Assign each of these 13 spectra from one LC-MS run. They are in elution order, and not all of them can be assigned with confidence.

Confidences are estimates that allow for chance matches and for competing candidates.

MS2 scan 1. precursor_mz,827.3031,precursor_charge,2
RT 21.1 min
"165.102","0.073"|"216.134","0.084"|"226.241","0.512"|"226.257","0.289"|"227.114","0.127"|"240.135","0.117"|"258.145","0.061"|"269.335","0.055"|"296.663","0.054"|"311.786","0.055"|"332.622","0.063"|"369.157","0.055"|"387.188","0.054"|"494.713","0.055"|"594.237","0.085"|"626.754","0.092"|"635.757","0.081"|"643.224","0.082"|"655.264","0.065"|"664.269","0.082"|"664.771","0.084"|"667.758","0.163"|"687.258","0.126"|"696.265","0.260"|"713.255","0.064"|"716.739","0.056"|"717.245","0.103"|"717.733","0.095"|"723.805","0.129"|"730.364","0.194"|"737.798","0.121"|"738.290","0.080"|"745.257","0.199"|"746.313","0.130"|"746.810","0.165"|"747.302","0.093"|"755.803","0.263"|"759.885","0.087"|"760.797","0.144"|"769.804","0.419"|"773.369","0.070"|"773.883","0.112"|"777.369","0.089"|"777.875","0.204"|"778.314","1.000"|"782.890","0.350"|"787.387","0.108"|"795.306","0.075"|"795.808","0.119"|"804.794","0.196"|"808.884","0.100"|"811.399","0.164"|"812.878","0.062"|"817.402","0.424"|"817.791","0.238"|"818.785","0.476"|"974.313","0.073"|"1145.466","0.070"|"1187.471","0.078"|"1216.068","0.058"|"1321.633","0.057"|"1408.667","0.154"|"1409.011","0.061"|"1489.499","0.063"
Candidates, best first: not identified
Measured neutral mass: 1652.592 Da

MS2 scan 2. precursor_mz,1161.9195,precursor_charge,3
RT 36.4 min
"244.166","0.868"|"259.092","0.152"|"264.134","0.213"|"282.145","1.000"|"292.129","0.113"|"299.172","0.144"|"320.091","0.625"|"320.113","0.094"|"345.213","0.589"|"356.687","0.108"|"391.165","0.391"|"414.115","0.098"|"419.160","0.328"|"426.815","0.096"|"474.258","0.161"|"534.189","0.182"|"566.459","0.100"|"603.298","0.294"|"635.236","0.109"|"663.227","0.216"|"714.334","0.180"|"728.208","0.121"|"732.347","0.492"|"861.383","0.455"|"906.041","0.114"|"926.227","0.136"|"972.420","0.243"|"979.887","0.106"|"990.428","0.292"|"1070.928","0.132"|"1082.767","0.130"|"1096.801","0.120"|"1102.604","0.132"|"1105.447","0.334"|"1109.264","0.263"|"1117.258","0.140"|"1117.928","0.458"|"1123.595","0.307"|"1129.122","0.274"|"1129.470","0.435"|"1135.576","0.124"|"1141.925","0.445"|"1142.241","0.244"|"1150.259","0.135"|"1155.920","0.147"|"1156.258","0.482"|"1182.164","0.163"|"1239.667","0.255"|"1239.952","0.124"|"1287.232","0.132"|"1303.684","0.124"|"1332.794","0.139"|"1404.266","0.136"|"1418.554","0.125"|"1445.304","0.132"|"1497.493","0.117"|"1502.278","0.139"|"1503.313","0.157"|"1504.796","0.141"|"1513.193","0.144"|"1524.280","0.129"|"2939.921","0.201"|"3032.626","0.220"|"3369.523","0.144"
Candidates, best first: no reliable match
Measured neutral mass: 3482.737 Da

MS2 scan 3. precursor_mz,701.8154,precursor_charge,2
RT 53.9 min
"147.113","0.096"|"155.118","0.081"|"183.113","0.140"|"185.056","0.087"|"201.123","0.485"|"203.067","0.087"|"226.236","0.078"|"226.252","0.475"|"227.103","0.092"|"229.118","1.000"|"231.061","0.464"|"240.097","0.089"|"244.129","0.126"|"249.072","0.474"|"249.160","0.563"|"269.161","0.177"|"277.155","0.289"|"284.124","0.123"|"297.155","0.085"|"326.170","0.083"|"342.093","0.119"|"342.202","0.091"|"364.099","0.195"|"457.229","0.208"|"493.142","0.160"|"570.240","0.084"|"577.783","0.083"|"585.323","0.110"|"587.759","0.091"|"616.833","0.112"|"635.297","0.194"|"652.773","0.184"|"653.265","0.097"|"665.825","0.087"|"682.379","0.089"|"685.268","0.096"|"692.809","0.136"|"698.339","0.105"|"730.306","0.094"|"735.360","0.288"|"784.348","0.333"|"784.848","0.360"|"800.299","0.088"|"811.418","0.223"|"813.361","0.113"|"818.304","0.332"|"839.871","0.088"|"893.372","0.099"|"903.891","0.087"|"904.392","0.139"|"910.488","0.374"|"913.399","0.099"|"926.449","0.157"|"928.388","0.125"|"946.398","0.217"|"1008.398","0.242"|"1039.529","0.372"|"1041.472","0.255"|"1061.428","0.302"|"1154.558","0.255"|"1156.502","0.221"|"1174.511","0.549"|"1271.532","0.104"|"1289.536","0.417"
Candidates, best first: none found
Measured neutral mass: 1401.616 Da

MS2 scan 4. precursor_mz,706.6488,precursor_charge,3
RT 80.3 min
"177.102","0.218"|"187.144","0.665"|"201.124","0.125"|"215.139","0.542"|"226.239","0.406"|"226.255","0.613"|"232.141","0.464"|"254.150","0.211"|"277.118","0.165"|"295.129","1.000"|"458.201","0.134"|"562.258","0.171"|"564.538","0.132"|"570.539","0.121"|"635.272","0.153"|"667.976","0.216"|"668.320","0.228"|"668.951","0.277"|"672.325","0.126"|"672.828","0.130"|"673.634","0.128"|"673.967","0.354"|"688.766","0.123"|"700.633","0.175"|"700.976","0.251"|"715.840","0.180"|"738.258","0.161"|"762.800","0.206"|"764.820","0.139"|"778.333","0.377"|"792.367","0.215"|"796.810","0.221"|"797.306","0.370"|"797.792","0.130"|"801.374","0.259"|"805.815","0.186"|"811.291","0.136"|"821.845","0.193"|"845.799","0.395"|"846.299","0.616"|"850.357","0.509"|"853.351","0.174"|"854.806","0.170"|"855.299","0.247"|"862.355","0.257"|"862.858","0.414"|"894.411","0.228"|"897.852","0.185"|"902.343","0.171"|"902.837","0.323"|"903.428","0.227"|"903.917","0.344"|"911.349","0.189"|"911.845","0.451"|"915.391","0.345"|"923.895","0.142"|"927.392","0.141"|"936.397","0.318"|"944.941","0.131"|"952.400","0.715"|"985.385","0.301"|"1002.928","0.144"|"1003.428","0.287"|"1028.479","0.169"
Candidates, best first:
* TLGGGILRDC(cam)ADNY(ph)NEAAK (low)
Measured neutral mass: 2116.925 Da
Peak assignments:
"177.102","0.218" ?|"187.144","0.665" a2|"201.124","0.125" y2-NH3|"215.139","0.542" b2|"226.239","0.406" ?|"226.255","0.613" ?|"232.141","0.464" ?|"254.150","0.211" b3-H2O|"277.118","0.165" ?|"295.129","1.000" ?|"458.201","0.134" ?|"562.258","0.171" ?|"564.538","0.132" ?|"570.539","0.121" ?|"635.272","0.153" y17+++|"667.976","0.216" ?|"668.320","0.228" ?|"668.951","0.277" ?|"672.325","0.126" b13++|"672.828","0.130" b13++ isotope|"673.634","0.128" ?|"673.967","0.354" ?|"688.766","0.123" ?|"700.633","0.175" ?|"700.976","0.251" prec-NH3+++|"715.840","0.180" ?|"738.258","0.161" ?|"762.800","0.206" ?|"764.820","0.139" ?|"778.333","0.377" ?|"792.367","0.215" ?|"796.810","0.221" ?|"797.306","0.370" ?|"797.792","0.130" ?|"801.374","0.259" ?|"805.815","0.186" ?|"811.291","0.136" ?|"821.845","0.193" ?|"845.799","0.395" ?|"846.299","0.616" ?|"850.357","0.509" ?|"853.351","0.174" ?|"854.806","0.170" ?|"855.299","0.247" ?|"862.355","0.257" ?|"862.858","0.414" ?|"894.411","0.228" ?|"897.852","0.185" ?|"902.343","0.171" ?|"902.837","0.323" ?|"903.428","0.227" ?|"903.917","0.344" ?|"911.349","0.189" ?|"911.845","0.451" ?|"915.391","0.345" b16++|"923.895","0.142" y16++|"927.392","0.141" ?|"936.397","0.318" ?|"944.941","0.131" ?|"952.400","0.715" y17++|"985.385","0.301" ?|"1002.928","0.144" ?|"1003.428","0.287" ?|"1028.479","0.169" ?

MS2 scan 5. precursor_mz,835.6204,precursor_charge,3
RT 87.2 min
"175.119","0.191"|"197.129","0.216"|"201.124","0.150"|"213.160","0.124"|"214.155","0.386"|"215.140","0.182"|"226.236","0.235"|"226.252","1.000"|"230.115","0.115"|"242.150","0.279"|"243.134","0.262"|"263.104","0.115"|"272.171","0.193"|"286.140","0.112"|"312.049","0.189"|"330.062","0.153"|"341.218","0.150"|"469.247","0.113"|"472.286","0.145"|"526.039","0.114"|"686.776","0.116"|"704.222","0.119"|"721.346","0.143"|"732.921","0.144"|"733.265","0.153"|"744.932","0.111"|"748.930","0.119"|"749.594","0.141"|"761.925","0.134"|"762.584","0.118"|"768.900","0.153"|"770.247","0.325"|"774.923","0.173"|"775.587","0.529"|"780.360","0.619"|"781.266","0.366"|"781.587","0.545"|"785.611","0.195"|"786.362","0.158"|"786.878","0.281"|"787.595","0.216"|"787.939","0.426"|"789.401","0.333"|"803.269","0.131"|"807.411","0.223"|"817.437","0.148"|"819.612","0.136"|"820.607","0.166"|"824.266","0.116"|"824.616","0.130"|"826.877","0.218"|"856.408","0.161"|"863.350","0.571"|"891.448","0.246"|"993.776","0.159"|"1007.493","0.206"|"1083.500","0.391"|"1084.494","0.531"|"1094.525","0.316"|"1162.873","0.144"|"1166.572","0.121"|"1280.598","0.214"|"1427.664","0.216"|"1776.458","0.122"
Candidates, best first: unidentified
Measured neutral mass: 2503.839 Da

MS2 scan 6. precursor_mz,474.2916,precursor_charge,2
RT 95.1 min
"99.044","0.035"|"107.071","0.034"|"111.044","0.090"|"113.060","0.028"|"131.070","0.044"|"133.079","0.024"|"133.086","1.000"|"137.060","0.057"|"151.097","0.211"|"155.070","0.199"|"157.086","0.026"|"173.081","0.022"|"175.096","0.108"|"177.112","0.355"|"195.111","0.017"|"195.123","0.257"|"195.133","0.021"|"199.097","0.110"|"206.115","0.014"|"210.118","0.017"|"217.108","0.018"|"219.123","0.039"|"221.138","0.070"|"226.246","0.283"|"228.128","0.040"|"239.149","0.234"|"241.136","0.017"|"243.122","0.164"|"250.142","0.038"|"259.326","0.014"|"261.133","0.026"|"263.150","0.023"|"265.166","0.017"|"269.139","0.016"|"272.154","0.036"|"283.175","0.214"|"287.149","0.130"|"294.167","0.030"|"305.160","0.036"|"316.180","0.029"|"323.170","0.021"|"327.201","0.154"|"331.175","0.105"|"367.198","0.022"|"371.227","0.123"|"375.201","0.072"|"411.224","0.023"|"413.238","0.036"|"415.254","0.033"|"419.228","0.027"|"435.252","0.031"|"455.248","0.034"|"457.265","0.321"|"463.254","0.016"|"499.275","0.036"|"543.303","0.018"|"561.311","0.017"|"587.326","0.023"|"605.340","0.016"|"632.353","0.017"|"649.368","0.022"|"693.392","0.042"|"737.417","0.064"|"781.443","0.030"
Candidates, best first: no peptide assigned
Measured neutral mass: 946.569 Da

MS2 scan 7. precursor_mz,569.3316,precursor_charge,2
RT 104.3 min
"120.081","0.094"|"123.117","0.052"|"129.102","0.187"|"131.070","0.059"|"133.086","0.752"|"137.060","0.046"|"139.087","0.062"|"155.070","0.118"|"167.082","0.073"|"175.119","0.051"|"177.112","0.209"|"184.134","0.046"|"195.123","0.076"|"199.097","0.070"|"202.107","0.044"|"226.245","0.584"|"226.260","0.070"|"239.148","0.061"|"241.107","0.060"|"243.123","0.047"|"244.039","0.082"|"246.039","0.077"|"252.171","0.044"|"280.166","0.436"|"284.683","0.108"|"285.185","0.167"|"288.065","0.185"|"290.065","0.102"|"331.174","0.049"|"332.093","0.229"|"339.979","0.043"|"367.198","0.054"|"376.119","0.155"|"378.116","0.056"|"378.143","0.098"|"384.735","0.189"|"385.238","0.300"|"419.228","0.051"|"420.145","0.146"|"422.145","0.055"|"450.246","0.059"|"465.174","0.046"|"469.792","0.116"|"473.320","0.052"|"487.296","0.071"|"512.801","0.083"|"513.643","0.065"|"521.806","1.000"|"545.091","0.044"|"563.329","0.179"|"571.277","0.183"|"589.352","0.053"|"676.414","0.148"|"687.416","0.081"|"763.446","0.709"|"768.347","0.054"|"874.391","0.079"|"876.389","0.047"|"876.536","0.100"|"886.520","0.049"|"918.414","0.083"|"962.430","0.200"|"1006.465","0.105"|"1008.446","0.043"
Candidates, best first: unassigned
Measured neutral mass: 1136.649 Da

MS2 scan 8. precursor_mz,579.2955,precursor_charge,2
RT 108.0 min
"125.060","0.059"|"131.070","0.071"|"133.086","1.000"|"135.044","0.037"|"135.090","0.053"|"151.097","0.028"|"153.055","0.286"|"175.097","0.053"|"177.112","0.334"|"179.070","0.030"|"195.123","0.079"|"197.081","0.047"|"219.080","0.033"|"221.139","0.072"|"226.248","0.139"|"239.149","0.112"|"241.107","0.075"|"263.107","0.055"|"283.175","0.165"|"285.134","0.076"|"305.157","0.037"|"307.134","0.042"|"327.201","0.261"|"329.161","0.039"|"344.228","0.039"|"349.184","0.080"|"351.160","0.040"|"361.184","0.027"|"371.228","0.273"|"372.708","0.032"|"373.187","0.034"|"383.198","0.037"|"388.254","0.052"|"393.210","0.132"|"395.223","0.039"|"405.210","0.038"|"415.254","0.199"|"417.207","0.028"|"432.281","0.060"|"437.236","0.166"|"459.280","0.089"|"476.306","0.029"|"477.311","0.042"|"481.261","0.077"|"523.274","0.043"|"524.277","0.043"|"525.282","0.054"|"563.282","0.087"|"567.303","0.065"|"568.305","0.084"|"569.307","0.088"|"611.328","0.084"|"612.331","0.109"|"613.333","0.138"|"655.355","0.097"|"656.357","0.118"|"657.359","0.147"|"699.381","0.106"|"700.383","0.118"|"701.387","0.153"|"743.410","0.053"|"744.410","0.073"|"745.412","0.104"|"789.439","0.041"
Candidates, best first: unknown
Measured neutral mass: 1156.576 Da

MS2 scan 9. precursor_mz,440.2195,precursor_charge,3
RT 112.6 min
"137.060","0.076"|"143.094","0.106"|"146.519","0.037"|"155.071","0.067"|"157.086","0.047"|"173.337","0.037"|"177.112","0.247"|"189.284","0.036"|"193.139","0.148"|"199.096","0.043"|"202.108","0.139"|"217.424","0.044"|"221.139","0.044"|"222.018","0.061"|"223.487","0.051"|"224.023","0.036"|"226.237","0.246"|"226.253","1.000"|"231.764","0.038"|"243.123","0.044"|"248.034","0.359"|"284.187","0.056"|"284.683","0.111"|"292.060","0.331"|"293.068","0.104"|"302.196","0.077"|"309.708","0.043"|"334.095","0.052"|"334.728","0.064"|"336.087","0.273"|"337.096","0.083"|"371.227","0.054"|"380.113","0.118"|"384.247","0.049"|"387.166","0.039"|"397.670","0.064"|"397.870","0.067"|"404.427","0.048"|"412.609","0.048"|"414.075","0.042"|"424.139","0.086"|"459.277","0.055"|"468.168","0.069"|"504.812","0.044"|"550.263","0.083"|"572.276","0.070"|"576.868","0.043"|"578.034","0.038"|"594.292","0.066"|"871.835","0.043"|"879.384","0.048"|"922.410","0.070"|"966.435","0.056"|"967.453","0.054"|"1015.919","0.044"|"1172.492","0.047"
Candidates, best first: none found
Measured neutral mass: 1317.637 Da

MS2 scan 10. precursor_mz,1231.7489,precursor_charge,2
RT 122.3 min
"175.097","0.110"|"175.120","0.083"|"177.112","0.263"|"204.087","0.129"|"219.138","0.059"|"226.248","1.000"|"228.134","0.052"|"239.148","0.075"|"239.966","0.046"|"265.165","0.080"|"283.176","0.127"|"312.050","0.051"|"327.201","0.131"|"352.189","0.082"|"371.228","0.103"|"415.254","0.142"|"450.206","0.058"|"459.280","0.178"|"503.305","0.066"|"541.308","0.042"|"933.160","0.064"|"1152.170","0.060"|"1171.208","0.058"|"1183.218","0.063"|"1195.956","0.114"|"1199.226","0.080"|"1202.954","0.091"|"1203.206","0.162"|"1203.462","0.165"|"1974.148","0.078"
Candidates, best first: no confident match
Measured neutral mass: 2461.483 Da

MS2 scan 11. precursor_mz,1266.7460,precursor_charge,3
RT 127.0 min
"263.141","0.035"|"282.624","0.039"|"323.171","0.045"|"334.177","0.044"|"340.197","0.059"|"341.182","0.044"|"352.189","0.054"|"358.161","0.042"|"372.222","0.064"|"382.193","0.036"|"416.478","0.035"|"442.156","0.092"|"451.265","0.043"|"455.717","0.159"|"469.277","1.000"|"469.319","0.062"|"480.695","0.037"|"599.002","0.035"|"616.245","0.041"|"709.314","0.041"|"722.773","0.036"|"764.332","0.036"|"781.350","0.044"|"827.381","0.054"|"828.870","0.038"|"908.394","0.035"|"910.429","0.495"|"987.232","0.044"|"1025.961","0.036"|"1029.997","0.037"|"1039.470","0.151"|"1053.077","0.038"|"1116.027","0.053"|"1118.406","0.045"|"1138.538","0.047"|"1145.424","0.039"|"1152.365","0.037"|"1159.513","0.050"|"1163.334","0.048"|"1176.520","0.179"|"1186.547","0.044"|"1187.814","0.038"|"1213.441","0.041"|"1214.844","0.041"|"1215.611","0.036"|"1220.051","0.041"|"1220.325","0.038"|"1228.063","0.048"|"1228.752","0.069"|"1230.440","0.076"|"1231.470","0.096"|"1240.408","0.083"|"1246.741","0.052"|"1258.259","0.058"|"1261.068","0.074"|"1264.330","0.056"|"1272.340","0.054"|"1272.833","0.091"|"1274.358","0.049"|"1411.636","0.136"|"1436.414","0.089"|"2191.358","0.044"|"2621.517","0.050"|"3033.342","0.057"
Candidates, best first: no peptide assigned
Measured neutral mass: 3797.216 Da

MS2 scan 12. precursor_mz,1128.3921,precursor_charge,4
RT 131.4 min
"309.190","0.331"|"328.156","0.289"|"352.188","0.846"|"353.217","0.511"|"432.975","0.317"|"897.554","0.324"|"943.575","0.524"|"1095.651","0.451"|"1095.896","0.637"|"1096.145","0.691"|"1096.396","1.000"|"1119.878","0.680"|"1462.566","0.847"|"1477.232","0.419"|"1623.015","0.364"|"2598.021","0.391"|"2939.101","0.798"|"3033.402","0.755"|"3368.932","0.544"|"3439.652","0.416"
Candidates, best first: no peptide assigned
Measured neutral mass: 4509.539 Da

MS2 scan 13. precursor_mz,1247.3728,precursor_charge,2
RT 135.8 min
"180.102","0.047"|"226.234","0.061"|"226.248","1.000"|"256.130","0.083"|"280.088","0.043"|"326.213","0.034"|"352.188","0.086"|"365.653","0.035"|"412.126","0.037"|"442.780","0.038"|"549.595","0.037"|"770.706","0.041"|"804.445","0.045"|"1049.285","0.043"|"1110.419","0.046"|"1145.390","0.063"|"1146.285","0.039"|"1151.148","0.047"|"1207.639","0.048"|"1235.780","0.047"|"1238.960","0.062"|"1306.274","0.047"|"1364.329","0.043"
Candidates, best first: no confident match
Measured neutral mass: 2492.731 Da

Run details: Sample origin: Arabidopsis thaliana. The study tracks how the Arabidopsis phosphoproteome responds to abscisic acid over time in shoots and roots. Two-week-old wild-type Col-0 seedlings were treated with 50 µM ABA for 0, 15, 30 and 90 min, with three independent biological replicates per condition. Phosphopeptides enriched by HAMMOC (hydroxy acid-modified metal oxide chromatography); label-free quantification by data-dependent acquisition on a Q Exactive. Conditions of this sample: strain: Col-0; genotype: wild type; material: root; treatment: abscisic acid (ABA); dose: 50 µM; time: 0 min; extract: phosphopeptide enrichment (HAMMOC). For digestion, trypsin was used. Acquisition: HCD on Q Exactive.